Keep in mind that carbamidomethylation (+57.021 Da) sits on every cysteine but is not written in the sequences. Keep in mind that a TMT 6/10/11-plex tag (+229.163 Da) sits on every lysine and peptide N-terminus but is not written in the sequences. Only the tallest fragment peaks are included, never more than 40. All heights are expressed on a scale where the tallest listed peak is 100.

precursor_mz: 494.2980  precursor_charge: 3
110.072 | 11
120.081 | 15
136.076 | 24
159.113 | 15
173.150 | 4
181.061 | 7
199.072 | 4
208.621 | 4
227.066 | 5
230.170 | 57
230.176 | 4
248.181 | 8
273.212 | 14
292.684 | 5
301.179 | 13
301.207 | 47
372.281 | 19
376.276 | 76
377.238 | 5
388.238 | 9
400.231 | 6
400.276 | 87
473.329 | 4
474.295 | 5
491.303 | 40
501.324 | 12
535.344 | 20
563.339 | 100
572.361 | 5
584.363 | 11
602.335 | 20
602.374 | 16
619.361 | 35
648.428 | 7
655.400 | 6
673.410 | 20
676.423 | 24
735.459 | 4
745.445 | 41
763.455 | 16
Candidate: AVYISVQDK
Chance of being right: 99%
Modifications: only the fixed ones
Elemental formula: C62[13C]8H115N13[15N]2O19
Calculated mass: 1479.8703 Da
Precursor error: +1.3 ppm
Bonds covered: 8 of 8
Protein: Protein PBDC1 (PBDC1, Q9BVG4)
Residues: 157-165
Organism: Homo sapiens
Observed mass: 1479.872 Da
Fragment matches: Y immonium 136.08, tag ion 230.17, a1+ 273.21, y3-H2O++ 301.18, b1+ 301.21, a2+ 372.28, y1+ 376.28, b2+ 400.28, y2+ 491.30, a3+ 535.34, b3+ 563.34, y3-NH3+ 602.34, y3+ 619.36, a4+ 648.43, b4+ 676.42, a5+ 735.46, b5-H2O+ 745.45, b5+ 763.46

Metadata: Sample species: Homo sapiens. The sample: run type: fraction series; material: cells; fraction: 5. Peptides were produced with trypsin as the protease. For these measurements the instrument was Q Exactive HF and fragmentation was done by HCD.